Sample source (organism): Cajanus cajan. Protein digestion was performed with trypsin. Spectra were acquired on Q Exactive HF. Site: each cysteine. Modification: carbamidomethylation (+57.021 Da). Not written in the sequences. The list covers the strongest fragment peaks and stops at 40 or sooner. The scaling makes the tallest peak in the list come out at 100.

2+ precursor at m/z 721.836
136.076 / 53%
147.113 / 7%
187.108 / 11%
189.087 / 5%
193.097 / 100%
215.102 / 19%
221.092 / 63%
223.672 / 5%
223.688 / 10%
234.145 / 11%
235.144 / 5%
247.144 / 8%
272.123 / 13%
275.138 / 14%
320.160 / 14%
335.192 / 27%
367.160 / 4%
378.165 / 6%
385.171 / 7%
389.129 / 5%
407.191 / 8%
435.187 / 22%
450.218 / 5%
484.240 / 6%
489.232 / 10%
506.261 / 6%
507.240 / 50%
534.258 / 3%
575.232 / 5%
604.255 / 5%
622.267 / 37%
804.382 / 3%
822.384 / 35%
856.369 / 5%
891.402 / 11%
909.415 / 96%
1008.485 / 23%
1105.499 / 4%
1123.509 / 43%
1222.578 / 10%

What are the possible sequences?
{"GYVDVSTVDGDTSK": 0.99}

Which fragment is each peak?
147.113  y1
234.145  y2
335.192  y3
450.218  y4
507.240  y5
622.267  y6
822.384  y8
909.415  y9
1008.485  y10
1123.509  y11
1222.578  y12
221.092  b2
320.160  b3
435.187  b4
534.258  b5
489.232  y5-H2O
604.255  y6-H2O
891.402  y9-H2O
1105.499  y11-H2O
193.097  a2
407.191  a4
506.261  a5
187.108  internal VS
189.087  internal ST
215.102  internal VD
272.123  internal VDG
378.165  internal YVD
389.129  internal DGDT
136.076  imm Y

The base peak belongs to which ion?
The peak at m/z 193.097 is the ion a2, which here means the first 2 residues (GY), charge 1+, minus CO.

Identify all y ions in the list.
y1, y2, y3, y4, y5, y6, y8, y9, y10, y11 and y12.

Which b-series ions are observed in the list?
b2, b3, b4 and b5.

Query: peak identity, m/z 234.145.
The annotation at m/z 234.145 is y2, which stands for the last 2 residues (SK), charge 1+.